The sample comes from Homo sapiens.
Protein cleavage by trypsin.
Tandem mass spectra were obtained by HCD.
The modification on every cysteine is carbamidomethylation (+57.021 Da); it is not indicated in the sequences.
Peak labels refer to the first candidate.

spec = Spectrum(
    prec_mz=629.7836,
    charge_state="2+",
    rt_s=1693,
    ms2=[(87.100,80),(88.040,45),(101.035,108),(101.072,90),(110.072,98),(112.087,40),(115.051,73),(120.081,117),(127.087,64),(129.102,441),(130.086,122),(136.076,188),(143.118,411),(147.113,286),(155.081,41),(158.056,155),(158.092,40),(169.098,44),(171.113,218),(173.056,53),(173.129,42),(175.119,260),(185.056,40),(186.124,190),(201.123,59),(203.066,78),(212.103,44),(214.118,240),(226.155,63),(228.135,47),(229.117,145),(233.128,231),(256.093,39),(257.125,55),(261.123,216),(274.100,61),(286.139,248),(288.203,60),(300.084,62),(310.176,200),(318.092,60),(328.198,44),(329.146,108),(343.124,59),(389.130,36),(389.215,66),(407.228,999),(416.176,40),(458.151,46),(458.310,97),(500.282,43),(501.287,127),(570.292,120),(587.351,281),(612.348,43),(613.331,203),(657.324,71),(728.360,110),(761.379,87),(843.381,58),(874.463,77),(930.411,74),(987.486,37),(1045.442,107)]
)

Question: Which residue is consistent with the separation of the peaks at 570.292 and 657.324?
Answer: Spacing 87.032 -> serine (S), residue mass 87.032.

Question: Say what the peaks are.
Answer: imm. D at 88.04; b_1 at 101.04; y_1-H2O at 129.10; y_1-NH3 at 130.09; imm. Y at 136.08; y_1 at 147.11; a_2 at 186.12; b_2 at 214.12; internal SDA-H2O at 256.09; internal SDA at 274.10; internal DSD-H2O at 300.08; y_2 at 310.18; internal DSD at 318.09; b_3 at 329.15; internal DSDA at 389.13; y_3-H2O at 389.22; y_3 at 407.23; b_4 at 416.18; y_4 at 570.29; y_5 at 657.32; y_6 at 728.36; y_7 at 843.38; y_8 at 930.41; y_9 at 1045.44

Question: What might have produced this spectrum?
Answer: (carb)-GIDSDASYPYK
Certainty: confident, 99%

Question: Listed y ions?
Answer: y1, y2, y3, y4, y5, y6, y7, y8 and y9.

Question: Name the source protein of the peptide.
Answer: Cathepsin S (CTSS, P25774), residues 197 to 207.